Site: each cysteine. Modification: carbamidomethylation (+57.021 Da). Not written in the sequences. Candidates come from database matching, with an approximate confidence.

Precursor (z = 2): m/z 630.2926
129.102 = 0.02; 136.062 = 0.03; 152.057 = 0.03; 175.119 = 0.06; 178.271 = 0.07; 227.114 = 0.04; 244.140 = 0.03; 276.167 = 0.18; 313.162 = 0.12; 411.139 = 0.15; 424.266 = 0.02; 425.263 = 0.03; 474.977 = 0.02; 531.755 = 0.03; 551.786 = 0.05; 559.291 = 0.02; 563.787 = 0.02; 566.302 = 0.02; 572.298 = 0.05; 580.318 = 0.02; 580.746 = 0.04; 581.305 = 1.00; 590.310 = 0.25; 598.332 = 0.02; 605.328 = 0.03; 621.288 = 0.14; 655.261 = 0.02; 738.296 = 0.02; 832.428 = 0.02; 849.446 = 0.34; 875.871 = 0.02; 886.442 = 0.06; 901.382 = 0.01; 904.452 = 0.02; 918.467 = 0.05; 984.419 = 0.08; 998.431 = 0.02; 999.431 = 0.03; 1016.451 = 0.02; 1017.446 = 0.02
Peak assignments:
y1 +R: 175.119
y2 +T: 276.167
y5 +TVE: 605.328
y7 +PF: 849.446
y8 +S(+79.97): 1016.451
b2 +SR: 244.140
b3 +S(+79.97): 411.139
b5 +PF: 655.261
b8 +TVE: 984.419
y7-17: 832.428
y8-98: 918.467
y8-18: 998.431
b2-17: 227.114
b3-98: 313.162
b6-18: 738.296
b8-98: 886.442
precursor-98^2: 581.305
precursor-18^2: 621.288
y8 iso1: 1017.446
Candidate sequences: {"SRS(+79.97)PFTVETR": "99%"}
PTMs: phosphorylation on S3 | Chemical formula: C50H83N16O20P | Calculated mass: 1258.5707 Da | Error: -0.1 ppm | Share of listed intensity explained: 75% | Bond coverage: 5 of 9

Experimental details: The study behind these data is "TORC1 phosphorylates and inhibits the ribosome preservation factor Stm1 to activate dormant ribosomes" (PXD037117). The study covers Saccharomyces cerevisiae and Homo sapiens. MS instrument: Orbitrap Fusion Lumos.